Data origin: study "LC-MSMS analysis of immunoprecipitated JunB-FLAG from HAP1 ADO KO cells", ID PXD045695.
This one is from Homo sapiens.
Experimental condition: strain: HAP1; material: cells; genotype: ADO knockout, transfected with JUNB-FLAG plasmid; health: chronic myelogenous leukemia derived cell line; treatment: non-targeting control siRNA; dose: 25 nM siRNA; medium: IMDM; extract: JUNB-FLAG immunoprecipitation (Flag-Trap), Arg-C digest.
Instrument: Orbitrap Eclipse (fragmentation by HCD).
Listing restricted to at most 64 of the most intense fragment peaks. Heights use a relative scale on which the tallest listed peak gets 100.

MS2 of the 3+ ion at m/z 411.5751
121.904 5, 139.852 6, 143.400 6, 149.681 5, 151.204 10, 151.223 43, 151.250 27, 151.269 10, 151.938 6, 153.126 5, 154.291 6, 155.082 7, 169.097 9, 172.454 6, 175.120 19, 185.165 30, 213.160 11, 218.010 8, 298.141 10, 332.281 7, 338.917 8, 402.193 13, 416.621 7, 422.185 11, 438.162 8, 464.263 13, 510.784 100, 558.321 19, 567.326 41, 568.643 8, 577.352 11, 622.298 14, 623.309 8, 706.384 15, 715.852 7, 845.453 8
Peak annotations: y1 175.120, y4 464.263, y5 577.352, y6 706.384, y9++ 510.784, y10++ 567.326, b2 213.160, y10-H2O++ 558.321, a2 185.165
ID: VLSARELFAAR
Assignment confidence: 99%
Other candidates: nothing close
PTMs: none; Theoretical neutral mass: 1231.7037 Da; Share of listed intensity explained: 49%; Bond coverage: 6 of 10; From protein: tRNA-splicing endonuclease subunit Sen54 (TSEN54, Q7Z6J9); Taxon: Homo sapiens; Precursor neutral mass: 1231.703 Da